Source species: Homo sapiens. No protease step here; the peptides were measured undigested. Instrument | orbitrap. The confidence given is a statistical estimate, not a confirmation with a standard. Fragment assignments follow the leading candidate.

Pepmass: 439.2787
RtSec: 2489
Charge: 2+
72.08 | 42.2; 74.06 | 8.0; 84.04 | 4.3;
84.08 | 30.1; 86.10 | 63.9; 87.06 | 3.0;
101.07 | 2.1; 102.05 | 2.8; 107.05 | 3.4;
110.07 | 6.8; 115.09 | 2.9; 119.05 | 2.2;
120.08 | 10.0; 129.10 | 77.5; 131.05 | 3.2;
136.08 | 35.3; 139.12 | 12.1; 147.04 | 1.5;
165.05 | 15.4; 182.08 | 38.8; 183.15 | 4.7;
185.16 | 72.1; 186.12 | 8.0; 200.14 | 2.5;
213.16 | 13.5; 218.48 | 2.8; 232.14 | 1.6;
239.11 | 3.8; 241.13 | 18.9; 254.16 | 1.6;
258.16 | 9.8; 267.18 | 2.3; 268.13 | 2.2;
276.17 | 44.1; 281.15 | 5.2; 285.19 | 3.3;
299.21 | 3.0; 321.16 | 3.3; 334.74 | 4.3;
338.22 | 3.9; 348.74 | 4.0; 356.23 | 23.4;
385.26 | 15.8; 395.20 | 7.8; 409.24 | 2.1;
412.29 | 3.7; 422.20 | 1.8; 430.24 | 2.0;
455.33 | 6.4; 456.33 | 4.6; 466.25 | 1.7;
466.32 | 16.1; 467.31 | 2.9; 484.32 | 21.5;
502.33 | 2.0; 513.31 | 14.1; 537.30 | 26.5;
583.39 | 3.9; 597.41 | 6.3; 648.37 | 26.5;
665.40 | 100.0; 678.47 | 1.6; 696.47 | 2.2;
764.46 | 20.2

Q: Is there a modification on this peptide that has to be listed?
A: Modifications to report: none.

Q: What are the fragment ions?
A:
| m/z | ion |
|---|---|
| 182.08 | y1 +Y |
| 281.15 | y2 +V |
| 409.24 | y3 +K |
| 537.30 | y5 +AG |
| 665.40 | y6 +K |
| 764.46 | y7 +V |
| 213.16 | b2 +LV |
| 412.29 | b4 +KA |
| 597.41 | b6 +GK |
| 299.21 | b6²⁺ |
| 696.47 | b7 +V |
| 348.74 | b7²⁺ |
| 648.37 | y6-NH3 |
| 678.47 | b7-H2O |
| 185.16 | a2 |
| 186.12 | int(GK) |
| 200.14 | int(KA) |
| 285.19 | int(GKV) |
| 356.23 | int(VKAG) |
| 385.26 | int(KAGK) |
| 72.08 | Imm-V |
| 84.08 | Imm-K-NH3 |
| 86.10 | Imm-L/I |
| 136.08 | Imm-Y |

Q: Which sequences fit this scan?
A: LVKAGKVY
Posterior probability: 99%

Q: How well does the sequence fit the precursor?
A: m/z (calc) = 439.2789; error = -0.5 ppm.